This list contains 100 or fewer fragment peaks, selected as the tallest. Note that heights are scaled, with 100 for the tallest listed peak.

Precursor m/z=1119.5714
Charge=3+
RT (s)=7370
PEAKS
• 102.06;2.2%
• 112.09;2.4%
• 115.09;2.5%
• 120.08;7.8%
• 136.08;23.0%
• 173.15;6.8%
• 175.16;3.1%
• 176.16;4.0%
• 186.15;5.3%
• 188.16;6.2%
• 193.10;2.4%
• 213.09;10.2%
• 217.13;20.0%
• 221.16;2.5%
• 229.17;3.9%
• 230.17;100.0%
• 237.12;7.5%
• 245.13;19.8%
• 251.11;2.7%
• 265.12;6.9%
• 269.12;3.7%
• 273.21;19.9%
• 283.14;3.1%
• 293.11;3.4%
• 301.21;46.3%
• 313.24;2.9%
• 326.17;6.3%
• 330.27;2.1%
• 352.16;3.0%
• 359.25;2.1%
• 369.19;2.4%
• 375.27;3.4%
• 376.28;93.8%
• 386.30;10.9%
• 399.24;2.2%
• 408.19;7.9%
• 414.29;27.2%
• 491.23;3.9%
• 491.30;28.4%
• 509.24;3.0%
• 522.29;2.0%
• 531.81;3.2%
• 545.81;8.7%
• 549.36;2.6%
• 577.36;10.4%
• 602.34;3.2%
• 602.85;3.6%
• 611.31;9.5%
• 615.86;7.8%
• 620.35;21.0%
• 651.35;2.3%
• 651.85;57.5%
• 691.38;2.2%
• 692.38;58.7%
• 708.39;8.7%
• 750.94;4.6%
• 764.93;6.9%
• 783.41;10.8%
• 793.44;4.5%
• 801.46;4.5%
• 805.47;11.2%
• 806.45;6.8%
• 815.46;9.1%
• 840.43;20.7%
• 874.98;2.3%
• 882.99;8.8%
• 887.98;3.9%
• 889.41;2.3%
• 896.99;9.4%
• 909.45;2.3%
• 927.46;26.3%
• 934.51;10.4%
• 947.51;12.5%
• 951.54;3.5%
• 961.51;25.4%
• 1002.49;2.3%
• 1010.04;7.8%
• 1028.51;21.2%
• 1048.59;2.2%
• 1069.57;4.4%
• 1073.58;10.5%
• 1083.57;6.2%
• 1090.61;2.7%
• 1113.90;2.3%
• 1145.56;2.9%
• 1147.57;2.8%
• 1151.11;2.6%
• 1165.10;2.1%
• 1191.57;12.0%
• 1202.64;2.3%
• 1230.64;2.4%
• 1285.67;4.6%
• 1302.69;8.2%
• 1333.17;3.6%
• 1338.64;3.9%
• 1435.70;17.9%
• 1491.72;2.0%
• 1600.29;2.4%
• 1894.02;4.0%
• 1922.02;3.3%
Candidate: (+229.16)-AIYDIERPDLITYEPFYTSGYEDK(+229.16)
How sure: high
Mods: a TMT 6/10/11-plex tag on the N-terminus and a TMT 6/10/11-plex tag on K24
Elemental formula: C150[13C]8H232N30[15N]2O48
Calculated monoisotopic mass: 3355.6906 Da
Mass error: +0.5 ppm
Bond coverage: 22 of 23
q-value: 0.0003
Protein match: Actin-binding LIM protein 1 (Ablim1, Q8K4G5)
Neutral mass: 3355.692 Da
Order not fixed by the main ion series: P8-D9
Marked peaks:
immonium E 102.06
immonium R-NH3 112.09
immonium F 120.08
immonium Y 136.08
int. PD 213.09
int. PF-CO 217.13
whole tag 230.17
int. TY-CO 237.12
int. PF 245.13
int. TY 265.12
a1 273.21
int. YE 293.11
b1 301.21
int. PDL 326.17
y1-NH3 359.25
int. RPD 369.19
y1 376.28
a2 386.30
int. IER 399.24
int. PFY 408.19
b2 414.29
y2 491.30
int. PFYT 509.24
b7^2+ 545.81
a3 549.36
b3 577.36
y3-H2O 602.34
y3 620.35
b9^2+ 651.85
b4 692.38
b10^2+ 708.39
b11^2+ 764.93
y4 783.41
b5 805.47
b12-H2O^2+ 806.45
b12^2+ 815.46
y5 840.43
b13-H2O^2+ 887.98
b13^2+ 896.99
y6-H2O 909.45
y6 927.46
b6 934.51
b14^2+ 961.51
b15^2+ 1010.04
y7 1028.51
b7-NH3 1073.58
b16^2+ 1083.57
b7 1090.61
precursor-NH3^3+ 1113.90
b17^2+ 1165.10
y8 1191.57
b9-NH3 1285.67
b9 1302.69
y20^2+ 1333.17
y9 1338.64
y10 1435.70
a14 1894.02
b14 1922.02

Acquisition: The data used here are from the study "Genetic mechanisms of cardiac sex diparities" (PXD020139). The sample material stems from Mus musculus. Sample details: material: heart; mixed conditions: sexes and strains or genotypes in one TMT set; fraction: 3. Digested with trypsin. Instrument: Q Exactive HF; fragmentation: HCD.